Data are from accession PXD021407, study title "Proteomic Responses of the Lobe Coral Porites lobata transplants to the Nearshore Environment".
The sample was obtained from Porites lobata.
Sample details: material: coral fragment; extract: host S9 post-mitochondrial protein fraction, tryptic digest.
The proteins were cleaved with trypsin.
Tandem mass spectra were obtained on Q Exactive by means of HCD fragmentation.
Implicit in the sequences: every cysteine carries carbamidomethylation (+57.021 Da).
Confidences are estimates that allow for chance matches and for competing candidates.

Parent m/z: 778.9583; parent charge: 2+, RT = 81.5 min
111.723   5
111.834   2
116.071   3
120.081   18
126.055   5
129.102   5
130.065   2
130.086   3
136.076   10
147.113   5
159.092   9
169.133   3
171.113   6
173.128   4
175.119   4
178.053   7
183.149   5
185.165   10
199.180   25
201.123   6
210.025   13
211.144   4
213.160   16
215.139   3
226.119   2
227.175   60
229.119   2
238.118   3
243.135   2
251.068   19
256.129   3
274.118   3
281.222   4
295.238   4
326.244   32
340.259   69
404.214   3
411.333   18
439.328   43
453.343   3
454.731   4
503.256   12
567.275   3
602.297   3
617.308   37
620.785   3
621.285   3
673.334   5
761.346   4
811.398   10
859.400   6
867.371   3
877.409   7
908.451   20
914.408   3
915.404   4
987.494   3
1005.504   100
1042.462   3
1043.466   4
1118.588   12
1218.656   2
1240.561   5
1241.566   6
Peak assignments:
147.113 → y1
404.214 → y4
567.275 → y5
811.398 → y7
908.451 → y8
454.731 → y8++
1005.504 → y9
503.256 → y9++
1118.588 → y10
227.175 → b2
340.259 → b3
439.328 → b4
129.102 → y1-H2O
130.086 → y1-NH3
987.494 → y9-H2O
199.180 → a2
411.333 → a4
183.149 → int IP-CO
185.165 → int LV-CO
211.144 → int IP
213.160 → int LV
326.244 → int ILV
602.297 → int PPPFY
673.334 → int PPPFYA
120.081 → immonium F
136.076 → immonium Y
Ranked matches:
1) IILVIPPPFYAGEK	0.99
Calculated monoisotopic mass: 1555.9014 Da
Precursor mass error: +0.4 ppm
Backbone bonds with an ion: 9 of 13
Organism: Porites lobata
Observed mass: 1555.902 Da
Residues the ladder does not order: P8-F9, A11-E13
Probable second peptide in the scan: LAM[Oxidation]QEFMLLPTGASSFSEAMR/3 at m/z 778.37, with y1 175.119, b7 867.371, y8 914.408, y10 1042.462, y12 1240.561